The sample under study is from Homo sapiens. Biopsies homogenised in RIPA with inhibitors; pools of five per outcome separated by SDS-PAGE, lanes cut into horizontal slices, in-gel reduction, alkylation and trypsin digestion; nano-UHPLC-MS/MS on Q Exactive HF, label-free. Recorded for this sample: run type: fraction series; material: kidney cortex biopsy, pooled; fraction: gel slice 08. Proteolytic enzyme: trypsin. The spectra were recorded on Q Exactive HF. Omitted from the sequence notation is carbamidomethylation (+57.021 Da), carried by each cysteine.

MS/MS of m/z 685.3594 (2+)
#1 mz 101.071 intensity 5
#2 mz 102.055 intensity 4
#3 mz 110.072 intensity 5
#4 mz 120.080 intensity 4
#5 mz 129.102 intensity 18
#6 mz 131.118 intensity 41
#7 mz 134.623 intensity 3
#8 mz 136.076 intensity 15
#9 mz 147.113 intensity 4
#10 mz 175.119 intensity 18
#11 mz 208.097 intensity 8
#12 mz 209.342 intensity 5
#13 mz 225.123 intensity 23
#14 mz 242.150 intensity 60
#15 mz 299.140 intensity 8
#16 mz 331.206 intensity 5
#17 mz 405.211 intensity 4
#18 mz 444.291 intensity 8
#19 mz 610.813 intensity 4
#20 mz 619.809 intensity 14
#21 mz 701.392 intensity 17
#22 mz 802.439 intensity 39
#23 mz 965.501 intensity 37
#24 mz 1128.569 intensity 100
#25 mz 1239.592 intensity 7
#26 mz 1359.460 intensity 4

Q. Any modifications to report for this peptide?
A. No modifications to list.

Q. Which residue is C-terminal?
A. R, that is, arginine.

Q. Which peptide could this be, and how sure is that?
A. LQYYTQELGVR [firm, 99%]

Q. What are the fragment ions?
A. 101.071 [imm Q] | 102.055 [imm E] | 136.076 [imm Y] | 175.119 [y1+] | 225.123 [b2-NH3+] | 242.150 [b2+] | 331.206 [y3+] | 405.211 [b3+] | 444.291 [y4+] | 619.809 [y10-H2O++] | 701.392 [y6+] | 802.439 [y7+] | 965.501 [y8+] | 1128.569 [y9+] | 1239.592 [y10-NH3+]

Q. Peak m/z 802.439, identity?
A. Assignment for m/z 802.439: y7+, i.e. the last 7 residues (TQELGVR), charge 1+.

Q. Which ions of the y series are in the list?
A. y1, y3, y4, y6, y7, y8 and y9.